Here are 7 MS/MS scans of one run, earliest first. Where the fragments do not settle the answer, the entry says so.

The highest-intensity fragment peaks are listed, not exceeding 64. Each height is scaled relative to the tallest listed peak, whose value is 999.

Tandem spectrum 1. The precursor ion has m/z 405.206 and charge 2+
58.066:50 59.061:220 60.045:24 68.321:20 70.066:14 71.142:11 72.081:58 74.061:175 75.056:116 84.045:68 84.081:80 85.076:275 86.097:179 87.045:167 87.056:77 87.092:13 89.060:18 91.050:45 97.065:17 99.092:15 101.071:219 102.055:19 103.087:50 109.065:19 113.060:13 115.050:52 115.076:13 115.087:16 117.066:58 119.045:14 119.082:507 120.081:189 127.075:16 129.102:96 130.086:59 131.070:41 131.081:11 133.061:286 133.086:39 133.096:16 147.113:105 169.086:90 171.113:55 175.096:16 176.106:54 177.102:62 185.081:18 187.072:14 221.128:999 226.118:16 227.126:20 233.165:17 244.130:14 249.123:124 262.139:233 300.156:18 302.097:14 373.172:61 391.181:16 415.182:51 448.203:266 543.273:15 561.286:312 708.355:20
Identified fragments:
221.128 → a2
561.286 → y5
448.203 → y4
262.139 → y2
120.081 → imm F
86.097 → imm L/I
74.061 → a1
249.123 → b2
147.113 → y1
129.102 → y1-H2O
84.081 → imm K-NH3
84.045 → imm E-H2O
373.172 → y3-H2O
130.086 → y1-NH3
171.113 → int. LG
415.182 → int. LGED
708.355 → y6
102.055 → imm E
300.156 → int. LGE
391.181 → y3
543.273 → y5-H2O
187.072 → int. GE
244.130 → y2-H2O
302.097 → int. GED
Best hit: TFLGEDK (prob. 99%)
Bonds covered: 6 of 6 | Protein's organism: Chlamydomonas reinhardtii

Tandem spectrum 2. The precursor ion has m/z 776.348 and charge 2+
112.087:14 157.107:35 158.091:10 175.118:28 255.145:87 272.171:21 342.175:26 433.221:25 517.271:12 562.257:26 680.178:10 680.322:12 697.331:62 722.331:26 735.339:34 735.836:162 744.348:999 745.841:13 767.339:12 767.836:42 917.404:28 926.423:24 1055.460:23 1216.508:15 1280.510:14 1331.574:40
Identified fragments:
744.348 → parent-CH4SO++
255.145 → y2-NH3
767.836 → parent-NH3++
157.107 → y1-H2O
175.118 → y1
342.175 → y3-NH3
562.257 → b4
433.221 → b3
272.171 → y2
112.087 → imm R-NH3
1280.510 → b10
767.339 → parent-H2O++
517.271 → y5
158.091 → y1-NH3
Best hit: RFEEYM[+15.9949]YGTSPR (prob. 90%)
Bonds covered: 5 of 11

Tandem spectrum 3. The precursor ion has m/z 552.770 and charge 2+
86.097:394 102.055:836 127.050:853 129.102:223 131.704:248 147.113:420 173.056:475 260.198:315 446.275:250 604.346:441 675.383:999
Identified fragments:
675.383 → y6
102.055 → imm E
173.056 → b2
604.346 → y5
147.113 → y1
86.097 → imm L/I
260.198 → y2
446.275 → y3
129.102 → y1-H2O
Best hit: GDEQAASWLK (prob. 99%)
Bonds covered: 6 of 9 | Protein's organism: Chlamydomonas reinhardtii

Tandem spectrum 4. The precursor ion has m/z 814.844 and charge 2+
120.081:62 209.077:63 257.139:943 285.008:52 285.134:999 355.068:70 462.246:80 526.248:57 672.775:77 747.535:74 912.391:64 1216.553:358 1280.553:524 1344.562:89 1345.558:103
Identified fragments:
285.134 → b2
257.139 → a2
1345.558 → y12 isotope
1344.562 → y12
462.246 → y4-CH4SO
672.775 → y12++
912.391 → y8
120.081 → imm F
526.248 → y4
Best hit: HFPSTM[+15.9949]GVDDFM[+15.9949]GR (prob. 60%)

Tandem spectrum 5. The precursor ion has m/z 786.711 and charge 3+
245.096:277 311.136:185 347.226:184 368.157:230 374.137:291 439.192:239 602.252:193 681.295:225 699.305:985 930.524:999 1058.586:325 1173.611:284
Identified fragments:
930.524 → y9
699.305 → b9
1058.586 → y11
374.137 → int. PM[+15.9949]E
1173.611 → y12
245.096 → int. PM[+15.9949]
439.192 → b6-NH3
368.157 → b5-NH3
681.295 → b9-H2O
602.252 → int. PM[+15.9949]ELD
311.136 → b4-NH3
347.226 → y3
Best hit: QGAAGAAGDPM[+15.9949]ELDGAGGLQDISLK (prob. 60%)

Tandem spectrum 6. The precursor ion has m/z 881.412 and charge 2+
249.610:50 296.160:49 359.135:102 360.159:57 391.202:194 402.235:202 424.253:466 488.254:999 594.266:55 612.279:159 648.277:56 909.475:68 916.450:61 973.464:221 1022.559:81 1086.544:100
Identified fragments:
488.254 → y4
424.253 → y4-CH4SO
973.464 → y9
391.202 → y3
612.279 → b6-CH4SO
359.135 → b3
1086.544 → y10
916.450 → y8
Best hit: GWDM[+15.9949]GILGAEDIPPM[+15.9949]K (prob. 90%)
Bonds covered: 6 of 15 | Protein's organism: Chlamydomonas reinhardtii

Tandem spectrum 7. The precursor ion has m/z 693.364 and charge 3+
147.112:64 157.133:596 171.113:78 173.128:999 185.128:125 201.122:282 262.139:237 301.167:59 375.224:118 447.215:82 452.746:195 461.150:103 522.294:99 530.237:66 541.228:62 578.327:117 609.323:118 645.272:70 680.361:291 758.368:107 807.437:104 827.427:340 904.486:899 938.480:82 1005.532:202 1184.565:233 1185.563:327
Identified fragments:
173.128 → int. LS-CO
904.486 → y8
157.133 → a2
201.122 → int. LS
1005.532 → y9
452.746 → y8++
185.128 → b2
578.327 → y5
807.437 → y7
461.150 → int. SEED
645.272 → b6
147.112 → y1
Best hit: ALSEEDITTITPTQGFNIK (prob. 90%)
Bonds covered: 7 of 18 | Protein's organism: Chlamydomonas reinhardtii

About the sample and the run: This sample is of Chlamydomonas reinhardtii origin. Experimental condition: material: soluble secretome of mating gametes; extract: SDS-PAGE gel slice, tryptic digest. Protease used: trypsin. Instrument used: Orbitrap Fusion.